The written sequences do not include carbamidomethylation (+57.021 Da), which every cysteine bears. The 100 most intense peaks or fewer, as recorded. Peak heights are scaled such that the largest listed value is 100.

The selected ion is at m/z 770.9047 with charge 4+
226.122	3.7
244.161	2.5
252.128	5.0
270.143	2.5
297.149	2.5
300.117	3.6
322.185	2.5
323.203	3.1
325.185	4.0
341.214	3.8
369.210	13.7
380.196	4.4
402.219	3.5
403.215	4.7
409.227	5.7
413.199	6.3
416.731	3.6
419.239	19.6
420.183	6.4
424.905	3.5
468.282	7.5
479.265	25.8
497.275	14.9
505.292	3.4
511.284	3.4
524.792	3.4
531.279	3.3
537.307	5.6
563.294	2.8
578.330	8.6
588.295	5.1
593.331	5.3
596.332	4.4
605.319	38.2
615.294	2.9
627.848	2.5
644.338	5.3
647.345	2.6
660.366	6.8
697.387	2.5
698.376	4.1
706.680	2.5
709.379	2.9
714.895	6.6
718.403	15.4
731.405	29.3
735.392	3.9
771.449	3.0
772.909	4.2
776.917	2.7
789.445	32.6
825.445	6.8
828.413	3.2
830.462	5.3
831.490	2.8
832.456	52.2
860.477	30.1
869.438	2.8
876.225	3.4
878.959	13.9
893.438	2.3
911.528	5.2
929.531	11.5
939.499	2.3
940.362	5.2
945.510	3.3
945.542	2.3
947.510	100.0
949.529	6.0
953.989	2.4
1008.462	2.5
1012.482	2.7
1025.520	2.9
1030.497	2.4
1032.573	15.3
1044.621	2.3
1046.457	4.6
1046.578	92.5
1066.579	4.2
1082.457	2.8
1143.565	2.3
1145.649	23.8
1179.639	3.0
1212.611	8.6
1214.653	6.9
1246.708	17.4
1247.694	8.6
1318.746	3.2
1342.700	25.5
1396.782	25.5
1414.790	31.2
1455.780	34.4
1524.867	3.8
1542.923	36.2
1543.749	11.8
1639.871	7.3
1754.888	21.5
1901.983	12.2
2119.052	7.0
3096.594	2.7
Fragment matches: y5 (660.366), y6 (731.405), y7 (832.456), y7(2+) (416.731), y8 (945.542), y9 (1032.573), y10 (1179.639), y24(3+) (893.438), b9 (929.531), b10 (1066.579), b12 (1342.700), b13 (1455.780), b14(2+) (776.917), b15 (1639.871), b16 (1754.888), b17 (1901.983), b9-H2O (911.528), b10-H2O(2+) (524.792), b16-NH3(2+) (869.438), b19-NH3 (2119.052)
Assignment: VFRPSALASHFELPSDFFSLTAEEVKR - near certain
Calculated mass: 3079.5767 Da
Precursor mass error: +4.2 ppm
Intensity explained: 24%
Taxon: Mus musculus

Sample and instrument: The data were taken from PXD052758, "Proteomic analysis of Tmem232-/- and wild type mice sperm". Sample organism: Mus musculus. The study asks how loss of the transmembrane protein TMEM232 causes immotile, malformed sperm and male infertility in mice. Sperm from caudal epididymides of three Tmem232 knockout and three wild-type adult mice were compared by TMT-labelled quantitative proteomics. The sample: material: sperm from caudal epididymis; time: 8 weeks old; multiplexed genotypes: Tmem232 knockout and wild type. Proteins were digested with trypsin. The instrument in this experiment was timsTOF Pro. The peak lists were processed by MaxQuant, which moves fragments of known charge to their 1+ m/z.